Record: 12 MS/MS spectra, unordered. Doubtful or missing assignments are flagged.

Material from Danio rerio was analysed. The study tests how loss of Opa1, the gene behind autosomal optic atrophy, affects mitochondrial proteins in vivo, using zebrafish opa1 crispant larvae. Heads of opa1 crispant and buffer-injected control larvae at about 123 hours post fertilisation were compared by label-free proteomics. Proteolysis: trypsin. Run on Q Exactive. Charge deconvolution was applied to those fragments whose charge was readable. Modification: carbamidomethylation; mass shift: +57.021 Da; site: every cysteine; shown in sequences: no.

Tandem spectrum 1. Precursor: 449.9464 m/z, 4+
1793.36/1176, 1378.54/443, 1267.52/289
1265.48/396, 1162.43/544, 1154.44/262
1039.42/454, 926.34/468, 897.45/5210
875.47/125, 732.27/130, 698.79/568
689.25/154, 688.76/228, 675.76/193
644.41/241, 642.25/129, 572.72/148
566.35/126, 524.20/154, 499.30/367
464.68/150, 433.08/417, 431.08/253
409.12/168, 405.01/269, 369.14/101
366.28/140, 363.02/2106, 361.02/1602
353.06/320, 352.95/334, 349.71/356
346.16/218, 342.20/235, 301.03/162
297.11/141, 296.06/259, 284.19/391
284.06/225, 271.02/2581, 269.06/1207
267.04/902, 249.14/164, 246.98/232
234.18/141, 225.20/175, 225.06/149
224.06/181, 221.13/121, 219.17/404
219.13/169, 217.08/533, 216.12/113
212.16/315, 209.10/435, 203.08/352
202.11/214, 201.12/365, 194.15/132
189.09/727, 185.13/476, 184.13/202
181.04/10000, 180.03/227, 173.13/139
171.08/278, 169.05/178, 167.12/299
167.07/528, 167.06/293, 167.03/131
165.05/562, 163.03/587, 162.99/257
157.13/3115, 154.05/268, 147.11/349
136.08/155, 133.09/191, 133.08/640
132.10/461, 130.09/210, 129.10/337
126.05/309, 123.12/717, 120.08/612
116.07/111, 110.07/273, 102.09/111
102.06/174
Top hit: AISEELDHALNDMTSI + a calcium ion in place of two protons (+37.947 Da) (site open) 25%; AISEELDHALNDMTSL plus a calcium ion in place of two protons (+37.947 Da), site not determined 15%
I/L variants: identical fragment masses.
Precursor neutral mass: 1795.756 Da
Peak labels, assuming the first: {"immonium E": 102.06, "immonium H": 110.07, "y1": 132.10, "a2": 157.13, "b2-H2O": 167.12, "b2": 185.13, "y2-H2O": 201.12, "y2": 219.13, "y12^2+": 698.79, "y9": 1039.42, "y10": 1154.44, "y11": 1267.52, "y12-H2O": 1378.54}

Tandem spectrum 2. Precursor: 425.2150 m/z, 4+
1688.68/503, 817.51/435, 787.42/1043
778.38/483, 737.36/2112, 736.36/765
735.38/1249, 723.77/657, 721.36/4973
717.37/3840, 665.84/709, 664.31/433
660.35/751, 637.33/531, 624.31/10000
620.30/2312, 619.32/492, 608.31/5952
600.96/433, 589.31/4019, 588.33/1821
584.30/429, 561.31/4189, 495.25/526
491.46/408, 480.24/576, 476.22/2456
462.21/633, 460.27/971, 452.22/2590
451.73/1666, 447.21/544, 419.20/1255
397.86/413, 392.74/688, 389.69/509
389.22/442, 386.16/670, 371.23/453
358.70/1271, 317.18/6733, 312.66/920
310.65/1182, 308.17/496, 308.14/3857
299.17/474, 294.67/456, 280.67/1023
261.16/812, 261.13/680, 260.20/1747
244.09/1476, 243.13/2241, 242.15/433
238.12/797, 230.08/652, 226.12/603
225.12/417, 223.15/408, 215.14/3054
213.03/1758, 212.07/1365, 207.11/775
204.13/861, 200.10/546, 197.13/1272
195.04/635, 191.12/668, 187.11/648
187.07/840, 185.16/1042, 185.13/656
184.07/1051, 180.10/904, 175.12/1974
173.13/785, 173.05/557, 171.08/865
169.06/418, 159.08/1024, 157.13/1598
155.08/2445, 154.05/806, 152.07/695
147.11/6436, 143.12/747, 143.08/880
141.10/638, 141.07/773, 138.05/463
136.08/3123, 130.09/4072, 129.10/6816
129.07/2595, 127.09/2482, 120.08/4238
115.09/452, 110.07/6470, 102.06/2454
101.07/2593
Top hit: QGLHGLAGADGPP(+15.99)GHP(+15.99)GK 35%
Precursor neutral mass: 1696.831 Da
Peak labels: {"a1": 101.07, "immonium H": 110.07, "internal GP-CO": 127.09, "internal AG": 129.07, "y1-H2O": 129.10, "y1-NH3": 130.09, "internal P(+15.99)G-CO": 143.08, "y1": 147.11, "internal GP": 155.08, "internal LA-CO": 157.13, "internal AD-CO": 159.08, "b2-NH3": 169.06, "internal P(+15.99)G": 171.08, "internal DG": 173.05, "internal LA": 185.13, "internal AD": 187.07, "y2-NH3": 187.11, "internal AGA": 200.10, "y2": 204.13, "b5-H2O^2+": 238.12, "internal GLA": 242.15, "internal GAD": 244.09, "b6-H2O^2+": 294.67, "b3": 299.17, "internal P(+15.99)GH": 308.14, "internal GLH": 308.17, "y6^2+": 312.66, "y3": 317.18, "b8-H2O^2+": 358.70, "y8^2+": 389.69, "b4-NH3": 419.20, "y9^2+": 447.21, "b10-H2O^2+": 451.73, "b10-NH3^2+": 452.22, "b5-NH3": 476.22, "b11-H2O^2+": 480.24, "b6-H2O": 588.33, "b6-NH3": 589.31, "y6": 624.31, "b7-NH3": 660.35, "b8-NH3": 717.37, "y7": 721.36, "y8": 778.38, "b9-H2O": 787.42}

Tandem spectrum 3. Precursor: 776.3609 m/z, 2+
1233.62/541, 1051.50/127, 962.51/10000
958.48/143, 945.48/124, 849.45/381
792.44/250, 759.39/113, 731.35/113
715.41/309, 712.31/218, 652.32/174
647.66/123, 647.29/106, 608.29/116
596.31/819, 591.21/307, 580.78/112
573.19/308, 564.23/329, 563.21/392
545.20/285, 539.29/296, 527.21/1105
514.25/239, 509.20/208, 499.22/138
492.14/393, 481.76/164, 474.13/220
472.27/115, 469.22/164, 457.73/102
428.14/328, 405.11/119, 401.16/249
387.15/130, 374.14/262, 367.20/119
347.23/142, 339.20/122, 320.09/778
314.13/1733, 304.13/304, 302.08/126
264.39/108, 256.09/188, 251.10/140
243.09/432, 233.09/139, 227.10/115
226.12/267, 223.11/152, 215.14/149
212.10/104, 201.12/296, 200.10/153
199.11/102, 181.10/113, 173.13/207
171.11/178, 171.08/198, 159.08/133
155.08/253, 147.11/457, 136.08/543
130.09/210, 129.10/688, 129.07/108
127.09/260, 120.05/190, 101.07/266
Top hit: DGM(+15.99)NGVP(+15.99)GPVGPP(+15.99)GPR 35%
Precursor neutral mass: 1550.707 Da
Peak labels: {"internal GP-CO": 127.09, "internal GP": 155.08, "internal P(+15.99)G": 171.08, "b3-CH4SO": 256.09, "b3-H2O": 302.08, "b3": 320.09, "internal VP(+15.99)GP": 367.20, "b5-NH3": 474.13, "y10^2+": 481.76, "y5": 539.29, "b6-NH3": 573.19, "y6": 596.31, "y8": 792.44, "y9": 849.45, "y10-NH3": 945.48, "y10": 962.51}

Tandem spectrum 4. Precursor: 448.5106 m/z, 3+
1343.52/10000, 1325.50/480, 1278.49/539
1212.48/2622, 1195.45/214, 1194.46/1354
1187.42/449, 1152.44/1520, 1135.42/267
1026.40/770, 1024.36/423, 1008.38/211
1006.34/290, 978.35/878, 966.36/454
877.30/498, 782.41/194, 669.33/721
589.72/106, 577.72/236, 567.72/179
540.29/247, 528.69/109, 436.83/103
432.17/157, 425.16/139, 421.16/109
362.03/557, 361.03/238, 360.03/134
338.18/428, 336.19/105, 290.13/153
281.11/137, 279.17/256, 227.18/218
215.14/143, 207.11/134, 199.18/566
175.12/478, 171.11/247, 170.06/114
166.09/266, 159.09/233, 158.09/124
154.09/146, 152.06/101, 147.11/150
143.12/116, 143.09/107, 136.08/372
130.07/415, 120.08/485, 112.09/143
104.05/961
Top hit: MWYFGPGEYR plus a calcium ion in place of two protons (+37.947 Da), site not determined 90%
Precursor neutral mass: 1342.510 Da
Peak labels: {"immonium M": 104.05, "immonium R-NH3": 112.09, "immonium F": 120.08, "immonium Y": 136.08, "y1-NH3": 158.09, "immonium W": 159.09, "y1": 175.12, "a2": 290.13, "y2": 338.18, "y7^2+": 432.17, "a8": 978.35, "b8": 1006.34, "y8-H2O": 1008.38, "y8": 1026.40, "y9-H2O": 1194.46, "y9-NH3": 1195.45, "y9": 1212.48, "precursor": 1343.52}

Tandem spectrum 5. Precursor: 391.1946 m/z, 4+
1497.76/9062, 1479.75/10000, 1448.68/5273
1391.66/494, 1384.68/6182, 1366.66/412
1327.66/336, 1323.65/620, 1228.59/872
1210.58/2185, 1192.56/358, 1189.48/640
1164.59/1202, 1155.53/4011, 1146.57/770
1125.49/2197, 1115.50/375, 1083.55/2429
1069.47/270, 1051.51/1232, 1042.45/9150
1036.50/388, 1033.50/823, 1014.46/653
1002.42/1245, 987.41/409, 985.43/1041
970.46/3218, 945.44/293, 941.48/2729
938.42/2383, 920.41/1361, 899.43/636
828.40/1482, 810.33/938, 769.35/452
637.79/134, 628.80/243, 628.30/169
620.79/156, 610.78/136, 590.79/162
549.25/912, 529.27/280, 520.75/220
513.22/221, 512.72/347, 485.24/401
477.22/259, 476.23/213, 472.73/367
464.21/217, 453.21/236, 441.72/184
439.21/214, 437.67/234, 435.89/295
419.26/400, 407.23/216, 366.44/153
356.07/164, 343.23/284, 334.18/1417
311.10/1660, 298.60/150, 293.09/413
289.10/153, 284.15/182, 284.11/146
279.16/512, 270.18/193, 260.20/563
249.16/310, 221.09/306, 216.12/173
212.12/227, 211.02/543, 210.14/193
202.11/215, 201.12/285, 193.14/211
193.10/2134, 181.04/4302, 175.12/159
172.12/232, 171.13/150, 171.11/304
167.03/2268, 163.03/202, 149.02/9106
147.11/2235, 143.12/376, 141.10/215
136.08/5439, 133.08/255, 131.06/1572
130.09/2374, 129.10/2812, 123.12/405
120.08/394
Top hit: IGYLLGLNSADM(+15.99)LK and a calcium ion in place of two protons (+37.947 Da), position not fixed by the fragments 90%
Precursor neutral mass: 1560.749 Da
Peak labels: {"y1-H2O": 129.10, "y1-NH3": 130.09, "immonium Y": 136.08, "a2": 143.12, "y1": 147.11, "b2": 171.11, "y2": 260.20, "b3": 334.18, "y3-CH4SO": 343.23, "y3": 407.23, "y10-H2O^2+": 549.25, "y9-CH4SO": 938.42, "y9": 1002.42, "y10-CH4SO": 1051.51, "y10": 1115.50, "b11": 1155.53, "y11-CH4SO": 1164.59, "y11-H2O": 1210.58, "y11": 1228.59, "y12-CH4SO": 1327.66, "y13-CH4SO": 1384.68, "y12": 1391.66, "y13": 1448.68}

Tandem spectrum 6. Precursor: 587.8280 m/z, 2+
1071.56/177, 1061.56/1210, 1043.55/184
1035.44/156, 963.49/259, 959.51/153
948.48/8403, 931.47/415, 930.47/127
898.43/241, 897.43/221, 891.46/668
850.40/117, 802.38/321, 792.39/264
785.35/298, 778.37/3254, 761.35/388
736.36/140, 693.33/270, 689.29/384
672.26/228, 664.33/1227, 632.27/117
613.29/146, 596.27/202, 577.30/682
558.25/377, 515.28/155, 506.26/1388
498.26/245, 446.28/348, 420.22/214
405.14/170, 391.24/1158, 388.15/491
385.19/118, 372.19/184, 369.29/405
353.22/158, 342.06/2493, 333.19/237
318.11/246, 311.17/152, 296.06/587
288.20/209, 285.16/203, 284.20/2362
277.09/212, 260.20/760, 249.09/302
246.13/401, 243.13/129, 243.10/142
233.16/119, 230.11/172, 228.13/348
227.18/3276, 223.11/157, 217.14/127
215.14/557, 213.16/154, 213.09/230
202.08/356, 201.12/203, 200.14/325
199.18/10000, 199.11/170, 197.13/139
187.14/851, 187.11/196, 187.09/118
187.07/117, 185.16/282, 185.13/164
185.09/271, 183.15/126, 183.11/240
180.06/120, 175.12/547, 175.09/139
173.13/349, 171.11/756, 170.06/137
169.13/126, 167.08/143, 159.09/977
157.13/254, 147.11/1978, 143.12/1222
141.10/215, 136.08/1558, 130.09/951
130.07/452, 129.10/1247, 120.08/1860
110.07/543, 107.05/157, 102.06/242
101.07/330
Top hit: LLGLNSADMLK 99%
Error: -1.1 ppm
Precursor neutral mass: 1173.641 Da
Peak labels: {"y1-H2O": 129.10, "y1-NH3": 130.09, "internal LG-CO": 143.12, "y1": 147.11, "internal LG": 171.11, "internal AD": 187.07, "a2": 199.18, "internal LN-CO": 200.14, "internal NS": 202.08, "b2": 227.18, "internal LN": 228.13, "y2": 260.20, "b3": 284.20, "internal GLN": 285.16, "internal ADM": 318.11, "internal GLNS": 372.19, "internal NSAD": 388.15, "y3": 391.24, "internal SADM": 405.14, "y4": 506.26, "y5": 577.30, "y6": 664.33, "y7-NH3": 761.35, "y7": 778.37, "y8": 891.46, "b9-NH3": 898.43, "y9-H2O": 930.47, "y9": 948.48, "y10-H2O": 1043.55, "y10": 1061.56}

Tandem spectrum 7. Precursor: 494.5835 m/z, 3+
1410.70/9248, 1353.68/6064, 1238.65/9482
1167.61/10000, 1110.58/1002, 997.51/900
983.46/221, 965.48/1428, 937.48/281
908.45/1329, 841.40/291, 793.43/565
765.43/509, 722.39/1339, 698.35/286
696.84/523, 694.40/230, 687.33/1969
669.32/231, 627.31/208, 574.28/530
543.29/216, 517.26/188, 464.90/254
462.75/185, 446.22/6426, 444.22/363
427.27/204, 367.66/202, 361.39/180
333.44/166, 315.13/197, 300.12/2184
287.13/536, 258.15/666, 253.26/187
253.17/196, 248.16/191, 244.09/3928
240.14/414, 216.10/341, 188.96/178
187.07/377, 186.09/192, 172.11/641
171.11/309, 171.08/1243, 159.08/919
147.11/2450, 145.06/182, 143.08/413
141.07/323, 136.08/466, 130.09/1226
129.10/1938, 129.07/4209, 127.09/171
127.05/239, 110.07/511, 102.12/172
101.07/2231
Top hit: AGDAGLRGPP(+15.99)GAP(+15.99)GEK 75%
Precursor neutral mass: 1480.729 Da
Peak labels: {"a2": 101.07, "b2": 129.07, "y1-H2O": 129.10, "y1-NH3": 130.09, "internal P(+15.99)G-CO": 143.08, "y1": 147.11, "internal DA-CO": 159.08, "internal P(+15.99)G": 171.08, "internal GL": 171.11, "internal DA": 187.07, "a3": 216.10, "b3": 244.09, "y2-H2O": 258.15, "a4": 287.13, "internal P(+15.99)GE": 300.12, "b4": 315.13, "y4": 446.22, "y5": 517.26, "y6": 574.28, "y7-H2O": 669.32, "y7": 687.33, "y15-H2O^2+": 696.84, "b8": 698.35, "y9": 841.40, "b10": 908.45, "a11": 937.48, "b11": 965.48, "y10": 997.51, "y11": 1110.58, "y12": 1167.61, "y13": 1238.65, "y14": 1353.68, "y15": 1410.70}

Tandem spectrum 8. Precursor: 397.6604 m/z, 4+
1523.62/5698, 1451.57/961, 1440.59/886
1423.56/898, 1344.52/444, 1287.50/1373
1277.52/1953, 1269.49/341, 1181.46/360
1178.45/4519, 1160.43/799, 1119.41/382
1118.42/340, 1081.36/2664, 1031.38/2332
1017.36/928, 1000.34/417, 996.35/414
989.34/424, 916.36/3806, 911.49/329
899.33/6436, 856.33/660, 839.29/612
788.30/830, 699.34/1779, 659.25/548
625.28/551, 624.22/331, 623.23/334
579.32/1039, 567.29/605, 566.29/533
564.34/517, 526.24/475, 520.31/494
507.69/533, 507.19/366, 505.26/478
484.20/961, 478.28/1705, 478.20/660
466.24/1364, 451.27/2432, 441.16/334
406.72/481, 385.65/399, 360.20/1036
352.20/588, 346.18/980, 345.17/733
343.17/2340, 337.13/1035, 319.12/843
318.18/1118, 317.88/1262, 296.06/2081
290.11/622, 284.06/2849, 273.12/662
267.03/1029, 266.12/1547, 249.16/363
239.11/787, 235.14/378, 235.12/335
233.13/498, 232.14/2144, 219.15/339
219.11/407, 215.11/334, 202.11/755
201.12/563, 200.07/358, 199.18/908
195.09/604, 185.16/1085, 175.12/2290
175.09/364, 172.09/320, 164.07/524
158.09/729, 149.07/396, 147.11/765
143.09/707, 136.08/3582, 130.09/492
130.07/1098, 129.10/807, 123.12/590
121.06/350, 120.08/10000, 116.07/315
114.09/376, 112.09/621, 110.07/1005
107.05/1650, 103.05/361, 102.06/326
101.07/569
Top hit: M(+15.99)YVFDQENFQGR with a calcium ion in place of two protons (+37.947 Da) (unlocalised) 90%
Precursor neutral mass: 1586.612 Da
Peak labels: {"immonium Q": 101.07, "immonium R-NH3": 112.09, "immonium F": 120.08, "immonium Y": 136.08, "y1-NH3": 158.09, "y3-NH3^2+": 172.09, "y1": 175.12, "y2-NH3": 215.11, "y2": 232.14, "internal QE(+37.95)": 296.06, "y3-NH3": 343.17, "b3-CH4SO": 346.18, "y3": 360.20, "y6-H2O^2+": 385.65, "y8-H2O^2+": 507.19, "y8-NH3^2+": 507.69, "y6": 788.30, "y7-NH3": 899.33, "y7": 916.36, "b8-CH4SO": 1017.36, "y8": 1031.38, "b8": 1081.36, "y9-H2O": 1160.43, "y9": 1178.45, "y10": 1277.52, "y11-NH3": 1423.56, "y11": 1440.59}

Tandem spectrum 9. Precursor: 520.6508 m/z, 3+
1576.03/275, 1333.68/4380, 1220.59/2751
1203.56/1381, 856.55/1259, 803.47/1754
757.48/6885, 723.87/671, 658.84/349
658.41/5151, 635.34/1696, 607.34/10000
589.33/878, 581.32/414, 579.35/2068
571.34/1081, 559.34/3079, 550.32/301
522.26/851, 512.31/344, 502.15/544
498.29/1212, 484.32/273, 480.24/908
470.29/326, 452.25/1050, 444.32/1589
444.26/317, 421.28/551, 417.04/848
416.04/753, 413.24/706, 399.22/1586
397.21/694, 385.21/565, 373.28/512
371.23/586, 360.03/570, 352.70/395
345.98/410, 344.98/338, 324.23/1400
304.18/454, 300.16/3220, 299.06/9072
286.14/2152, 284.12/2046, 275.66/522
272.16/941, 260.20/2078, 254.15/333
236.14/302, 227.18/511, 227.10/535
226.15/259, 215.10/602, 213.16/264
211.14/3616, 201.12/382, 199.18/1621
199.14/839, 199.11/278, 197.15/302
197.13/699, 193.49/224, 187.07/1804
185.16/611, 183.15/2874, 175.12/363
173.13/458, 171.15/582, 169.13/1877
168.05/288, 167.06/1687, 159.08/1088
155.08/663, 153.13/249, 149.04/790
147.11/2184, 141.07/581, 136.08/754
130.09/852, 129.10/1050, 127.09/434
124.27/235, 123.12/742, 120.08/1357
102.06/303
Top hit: PLLPEGPVVVDALLK 99%
Error: -1.8 ppm
Precursor neutral mass: 1558.931 Da
Peak labels: {"immonium E": 102.06, "y1-H2O": 129.10, "y1-NH3": 130.09, "y1": 147.11, "a2": 183.15, "b2": 211.14, "internal GPV": 254.15, "y2": 260.20, "internal PEG": 284.12, "internal VDA": 286.14, "internal DAL": 300.16, "b3": 324.23, "y3": 373.28, "internal VVDA": 385.21, "internal LPEG": 397.21, "internal VDAL": 399.22, "internal VVVD": 413.24, "b4": 421.28, "y4": 444.32, "internal PEGPV": 480.24, "b5": 550.32, "y5": 559.34, "a6": 579.35, "b6-H2O": 589.33, "b6": 607.34, "y6": 658.41, "y7": 757.48, "b8": 803.47, "y8": 856.55}

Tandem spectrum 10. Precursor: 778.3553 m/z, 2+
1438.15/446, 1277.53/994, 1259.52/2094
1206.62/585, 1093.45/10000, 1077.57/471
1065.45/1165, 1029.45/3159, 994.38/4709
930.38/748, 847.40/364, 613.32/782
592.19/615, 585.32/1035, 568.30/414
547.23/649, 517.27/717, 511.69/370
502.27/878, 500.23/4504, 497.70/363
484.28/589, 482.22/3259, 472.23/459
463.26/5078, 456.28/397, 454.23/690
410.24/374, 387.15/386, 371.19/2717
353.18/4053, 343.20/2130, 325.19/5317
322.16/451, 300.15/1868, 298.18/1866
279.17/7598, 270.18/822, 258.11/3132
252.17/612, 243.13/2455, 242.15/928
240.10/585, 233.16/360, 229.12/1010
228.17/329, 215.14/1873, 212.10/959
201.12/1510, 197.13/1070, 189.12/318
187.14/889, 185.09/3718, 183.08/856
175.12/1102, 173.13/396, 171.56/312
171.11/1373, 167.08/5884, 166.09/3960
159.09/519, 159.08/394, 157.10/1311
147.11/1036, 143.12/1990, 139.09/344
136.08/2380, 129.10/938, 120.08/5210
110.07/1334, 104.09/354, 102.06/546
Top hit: KMEIM(+15.99)DDDVPSLF 55%
Precursor neutral mass: 1554.696 Da
Peak labels: {"immonium E": 102.06, "immonium F": 120.08, "y1": 166.09, "y2": 279.17, "internal PSL": 298.18, "y4": 463.26, "b8^2+": 497.70, "b4": 502.27, "b9^2+": 547.23, "b8": 994.38, "b9-CH4SO": 1029.45, "a9": 1065.45, "b9": 1093.45, "b11-H2O": 1259.52, "b11": 1277.53}

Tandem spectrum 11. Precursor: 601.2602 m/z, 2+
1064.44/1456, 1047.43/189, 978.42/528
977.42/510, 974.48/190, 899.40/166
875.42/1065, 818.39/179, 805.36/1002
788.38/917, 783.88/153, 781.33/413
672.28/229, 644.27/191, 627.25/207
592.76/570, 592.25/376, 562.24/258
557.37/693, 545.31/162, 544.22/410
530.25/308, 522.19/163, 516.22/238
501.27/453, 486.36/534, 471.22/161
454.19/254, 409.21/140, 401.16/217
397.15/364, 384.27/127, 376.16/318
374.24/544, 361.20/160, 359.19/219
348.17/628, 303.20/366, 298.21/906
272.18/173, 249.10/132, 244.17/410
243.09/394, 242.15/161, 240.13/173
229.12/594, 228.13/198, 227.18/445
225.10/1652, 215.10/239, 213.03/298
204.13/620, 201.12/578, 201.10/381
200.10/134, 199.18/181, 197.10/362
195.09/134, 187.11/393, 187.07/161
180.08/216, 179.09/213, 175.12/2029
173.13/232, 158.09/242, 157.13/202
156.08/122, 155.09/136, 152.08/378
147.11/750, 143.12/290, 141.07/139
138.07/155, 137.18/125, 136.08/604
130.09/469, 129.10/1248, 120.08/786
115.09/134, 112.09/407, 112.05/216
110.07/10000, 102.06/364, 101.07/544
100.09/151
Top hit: HSGDFQHW(+31.99)R 85%
Error: -0.2 ppm
Precursor neutral mass: 1200.506 Da
Peak labels: {"immonium Q": 101.07, "immonium H": 110.07, "immonium R-NH3": 112.09, "immonium F": 120.08, "y1-NH3": 158.09, "y1": 175.12, "a2": 197.10, "b2": 225.10, "y2-NH3": 376.16, "b4": 397.15, "a5": 516.22, "y3": 530.25, "b5": 544.22, "precursor-H2O^2+": 592.25, "precursor-NH3^2+": 592.76, "b6": 672.28, "y5": 805.36, "y7": 977.42, "y7 13C": 978.42, "y8-NH3": 1047.43, "y8": 1064.44}

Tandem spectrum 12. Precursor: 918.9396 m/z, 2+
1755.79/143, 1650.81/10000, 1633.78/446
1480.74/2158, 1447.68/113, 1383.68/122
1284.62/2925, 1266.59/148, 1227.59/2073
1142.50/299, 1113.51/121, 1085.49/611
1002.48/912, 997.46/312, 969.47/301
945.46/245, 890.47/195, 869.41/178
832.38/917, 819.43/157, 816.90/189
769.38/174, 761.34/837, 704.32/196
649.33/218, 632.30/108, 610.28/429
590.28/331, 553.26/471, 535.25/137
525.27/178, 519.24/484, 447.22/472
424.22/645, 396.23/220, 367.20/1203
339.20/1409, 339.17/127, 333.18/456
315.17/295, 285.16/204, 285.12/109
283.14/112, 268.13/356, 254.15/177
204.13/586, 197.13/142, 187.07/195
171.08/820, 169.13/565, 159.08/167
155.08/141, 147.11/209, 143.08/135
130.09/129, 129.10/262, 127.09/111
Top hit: GEP(+15.99)GPVGPQGLAGNAGEEGK 90%
Error: -0.2 ppm
Precursor neutral mass: 1835.865 Da
Peak labels: {"internal GP-CO": 127.09, "y1-H2O": 129.10, "y1-NH3": 130.09, "internal P(+15.99)G-CO": 143.08, "y1": 147.11, "internal GP": 155.08, "a2": 159.08, "internal PV-CO": 169.13, "internal P(+15.99)G": 171.08, "b2": 187.07, "internal PV": 197.13, "y2": 204.13, "internal GPV": 254.15, "internal P(+15.99)GP": 268.13, "internal GPQ": 283.14, "y3-H2O": 315.17, "y3": 333.18, "internal P(+15.99)GPV": 367.20, "internal P(+15.99)GPVG": 424.22, "y5": 519.24, "a6": 525.27, "b6-H2O": 535.25, "b6": 553.26, "y6": 590.28, "b7": 610.28, "y7": 704.32, "y8": 761.34, "y17^2+": 769.38, "y18-H2O^2+": 816.90, "y9": 832.38, "y10": 945.46, "y11": 1002.48, "y12-NH3": 1113.51, "y13": 1227.59, "y14": 1284.62, "y15": 1383.68, "y16": 1480.74, "y18-NH3": 1633.78, "y18": 1650.81}